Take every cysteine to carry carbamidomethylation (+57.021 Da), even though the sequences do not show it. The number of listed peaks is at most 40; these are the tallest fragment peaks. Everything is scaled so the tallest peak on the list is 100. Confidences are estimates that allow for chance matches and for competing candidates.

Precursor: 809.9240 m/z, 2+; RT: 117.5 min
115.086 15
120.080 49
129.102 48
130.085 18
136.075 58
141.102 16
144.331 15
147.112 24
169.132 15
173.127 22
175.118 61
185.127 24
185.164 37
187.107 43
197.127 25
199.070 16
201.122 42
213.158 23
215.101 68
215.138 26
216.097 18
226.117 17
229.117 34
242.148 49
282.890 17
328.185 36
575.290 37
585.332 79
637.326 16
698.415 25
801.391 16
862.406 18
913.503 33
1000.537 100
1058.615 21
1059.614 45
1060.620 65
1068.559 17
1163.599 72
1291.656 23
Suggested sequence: DVLQYSSQLPELAR, 0.99
Mods: none
Elemental formula: C71H115N19O24
Explained intensity: 55%
Bond coverage: 8 of 13
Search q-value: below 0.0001
Taxon: Sparus aurata
Measured neutral mass: 1617.833 Da
Assignments: 1000.537 (y9), 585.332 (y5), 1163.599 (y10), 215.101 (b2), 175.118 (y1), 136.075 (immonium Y), 242.148 (int LQ), 187.107 (a2), 185.164 (int VL-CO), 328.185 (b3), 913.503 (y8), 698.415 (y6), 185.127 (int LA), 1291.656 (y11), 213.158 (int VL), 216.097 (int SQ), 637.326 (y11-H2O 2+)

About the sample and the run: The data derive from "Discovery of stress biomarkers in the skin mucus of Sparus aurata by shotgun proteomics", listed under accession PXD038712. This one is from Sparus aurata. Recorded for this sample: material: skin mucus; treatment: hypoxia. The peptides result from digestion with trypsin. Instrument for these spectra: Q Exactive.